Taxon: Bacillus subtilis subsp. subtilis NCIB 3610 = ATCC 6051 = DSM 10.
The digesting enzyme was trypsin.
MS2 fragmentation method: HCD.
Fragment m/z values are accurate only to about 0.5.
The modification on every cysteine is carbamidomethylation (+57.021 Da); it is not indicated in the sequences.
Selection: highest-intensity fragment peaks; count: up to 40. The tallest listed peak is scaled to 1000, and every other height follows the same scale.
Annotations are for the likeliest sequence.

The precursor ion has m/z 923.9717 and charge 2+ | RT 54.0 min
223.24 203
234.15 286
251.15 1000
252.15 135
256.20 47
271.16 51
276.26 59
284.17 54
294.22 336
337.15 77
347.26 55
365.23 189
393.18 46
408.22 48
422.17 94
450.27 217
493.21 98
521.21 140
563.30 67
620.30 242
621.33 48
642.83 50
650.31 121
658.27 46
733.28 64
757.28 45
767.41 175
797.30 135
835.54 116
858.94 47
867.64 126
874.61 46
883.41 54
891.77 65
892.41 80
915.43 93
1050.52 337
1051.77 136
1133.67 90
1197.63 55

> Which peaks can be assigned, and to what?
y2 +FK: 294.22
y3 +V: 393.18
y4 +G: 450.27
y5 +L: 563.30
y6 +G: 620.30
y7 +F: 767.41
y9 +PW: 1050.52
y10 +M(ox): 1197.63
y15++: 867.64
b2 +LH: 251.15
b3 +N: 365.23
b4 +G: 422.17
b5 +V: 521.21
b6 +E: 650.31
b7 +M(ox): 797.30
b11++: 642.83
y2-H2O: 276.26
b3-H2O: 347.26
a2: 223.24
a3: 337.15
a5: 493.21
y6 13C: 621.33

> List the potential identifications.
LHNGVEM(ox)PWFGLGVFK
Est. probability: 0.99